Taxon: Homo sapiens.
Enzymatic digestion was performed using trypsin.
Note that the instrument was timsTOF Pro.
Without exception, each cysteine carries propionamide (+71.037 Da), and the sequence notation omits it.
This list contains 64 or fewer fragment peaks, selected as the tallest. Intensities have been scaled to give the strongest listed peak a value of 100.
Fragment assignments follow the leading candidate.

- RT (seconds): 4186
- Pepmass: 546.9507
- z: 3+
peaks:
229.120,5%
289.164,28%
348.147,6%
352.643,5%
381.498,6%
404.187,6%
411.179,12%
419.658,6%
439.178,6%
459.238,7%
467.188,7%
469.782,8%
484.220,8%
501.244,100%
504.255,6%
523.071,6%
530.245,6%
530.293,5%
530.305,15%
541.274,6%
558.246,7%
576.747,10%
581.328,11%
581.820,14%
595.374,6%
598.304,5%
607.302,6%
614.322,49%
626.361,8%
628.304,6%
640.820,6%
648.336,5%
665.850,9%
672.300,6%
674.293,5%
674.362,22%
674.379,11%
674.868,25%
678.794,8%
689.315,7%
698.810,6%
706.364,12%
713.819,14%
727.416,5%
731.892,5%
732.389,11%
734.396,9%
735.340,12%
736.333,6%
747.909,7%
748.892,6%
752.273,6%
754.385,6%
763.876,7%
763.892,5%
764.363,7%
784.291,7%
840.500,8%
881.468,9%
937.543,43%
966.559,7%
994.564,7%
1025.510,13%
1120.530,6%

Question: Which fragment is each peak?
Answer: 289.164: y2; 404.187: y3; 411.179: int. WSH; 484.220: y4-NH3; 501.244: y4; 504.255: b9-H2O++; 541.274: prec-NH3+++; 558.246: int. FWSH; 581.328: y10++; 614.322: y5; 665.850: y11-NH3++; 674.362: y11++; 674.868: y11++ iso1; 727.416: y6; 747.909: y12++; 840.500: y7; 937.543: y8; 1025.510: b9

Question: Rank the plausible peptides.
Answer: GSFWSHPLLIPDNR, 99%

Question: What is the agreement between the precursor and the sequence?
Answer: theoretical_mz=546.9511; error=-0.7 ppm.

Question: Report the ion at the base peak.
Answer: m/z 501.244 is identified as y4, representing the last 4 residues (PDNR), charge 1+.